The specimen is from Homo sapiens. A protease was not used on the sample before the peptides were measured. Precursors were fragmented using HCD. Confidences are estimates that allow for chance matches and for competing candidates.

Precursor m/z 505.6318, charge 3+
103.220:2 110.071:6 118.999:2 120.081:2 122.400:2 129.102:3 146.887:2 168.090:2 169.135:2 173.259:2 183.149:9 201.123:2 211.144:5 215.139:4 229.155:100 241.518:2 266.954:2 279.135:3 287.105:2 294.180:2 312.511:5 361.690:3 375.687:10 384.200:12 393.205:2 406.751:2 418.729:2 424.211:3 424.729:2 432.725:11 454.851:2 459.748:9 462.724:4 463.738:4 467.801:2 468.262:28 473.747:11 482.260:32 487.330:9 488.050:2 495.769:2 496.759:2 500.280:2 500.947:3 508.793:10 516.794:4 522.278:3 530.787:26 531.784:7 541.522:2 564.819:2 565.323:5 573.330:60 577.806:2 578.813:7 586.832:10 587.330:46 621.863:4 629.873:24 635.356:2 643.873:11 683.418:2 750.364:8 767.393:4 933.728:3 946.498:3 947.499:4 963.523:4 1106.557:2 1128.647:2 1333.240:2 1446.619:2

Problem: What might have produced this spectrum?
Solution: RTSREHPVPLLPI, probability 0.99

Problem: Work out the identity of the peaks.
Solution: 229.16 = y2; 767.39 = b6; 384.20 = b6++; 432.73 = b7++; 963.52 = b8; 482.26 = b8++; 530.79 = b9++; 587.33 = b10++; 643.87 = b11++; 211.14 = y2-H2O; 750.36 = b6-NH3; 375.69 = b6-NH3++; 424.21 = b7-NH3++; 946.50 = b8-NH3; 473.75 = b8-NH3++; 522.28 = b9-NH3++; 578.81 = b10-NH3++; 635.36 = b11-NH3++; 294.18 = internal PVP; 110.07 = H immonium; 947.50 = b8-NH3 13C